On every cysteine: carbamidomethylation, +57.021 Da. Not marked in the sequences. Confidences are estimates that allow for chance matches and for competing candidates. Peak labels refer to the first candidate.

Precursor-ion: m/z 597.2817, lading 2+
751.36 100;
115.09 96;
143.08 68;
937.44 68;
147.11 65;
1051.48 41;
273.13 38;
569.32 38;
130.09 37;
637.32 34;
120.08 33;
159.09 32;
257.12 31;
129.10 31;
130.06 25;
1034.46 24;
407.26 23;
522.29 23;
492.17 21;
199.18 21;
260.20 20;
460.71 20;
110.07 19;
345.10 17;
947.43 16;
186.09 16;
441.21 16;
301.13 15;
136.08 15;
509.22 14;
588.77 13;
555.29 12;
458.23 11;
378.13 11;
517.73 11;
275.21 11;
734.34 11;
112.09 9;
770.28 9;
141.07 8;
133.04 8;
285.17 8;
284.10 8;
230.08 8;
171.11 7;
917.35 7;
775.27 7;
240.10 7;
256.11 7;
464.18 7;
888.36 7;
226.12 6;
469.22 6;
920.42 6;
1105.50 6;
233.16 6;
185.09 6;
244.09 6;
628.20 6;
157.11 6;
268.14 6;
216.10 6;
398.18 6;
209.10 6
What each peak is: 147.11: y1+ +K | 260.20: y2+ +I | 407.26: y3+ +F | 522.29: y4+ +D | 637.32: y5+ +D | 751.36: y6+ +N | 937.44: y7+ +W | 469.22: y7++ | 1051.48: y8+ +N | 143.08: b2+ +AA | 257.12: b3+ +N | 129.10: y1-H2O+ | 130.09: y1-NH3+ | 734.34: y6-NH3+ | 920.42: y7-NH3+ | 460.71: y7-NH3++ | 1034.46: y8-NH3+ | 517.73: y8-NH3++ | 1105.50: y9-NH3+ | 240.10: b3-NH3+ | 770.28: b7-NH3+ | 917.35: b8-NH3+ | 115.09: a2+ | 588.77: precursor-NH3++ | 186.09: int. AN | 230.08: int. ND | 273.13: int. NW-CO | 301.13: int. NW | 345.10: int. NDD | 378.13: int. DDF | 492.17: int. NDDF | 120.08: imm F | 159.09: imm W
Proposed peptide: AANWNDDFIK (99%)
Elemental formula: C54H76N14O17
Intensity explained: 74%
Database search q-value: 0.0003
Observed mass: 1192.549 Da

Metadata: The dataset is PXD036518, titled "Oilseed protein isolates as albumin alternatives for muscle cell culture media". The study tests bulk oilseed protein isolates from rapeseed, cottonseed and soybean as cheap replacements for recombinant albumin in serum-free media for bovine muscle stem cells. The isolates were characterized by shotgun proteomics to relate their protein composition to their function in culture. Recorded for this sample: organism: Brassica napus; material: rapeseed protein isolate; extract: alkaline extraction, acid precipitation, soluble at pH 7.2, ultrafiltration 3 kDa. The proteins underwent trypsin digestion. Spectra from Orbitrap Exploris 480, fragmentation method HCD.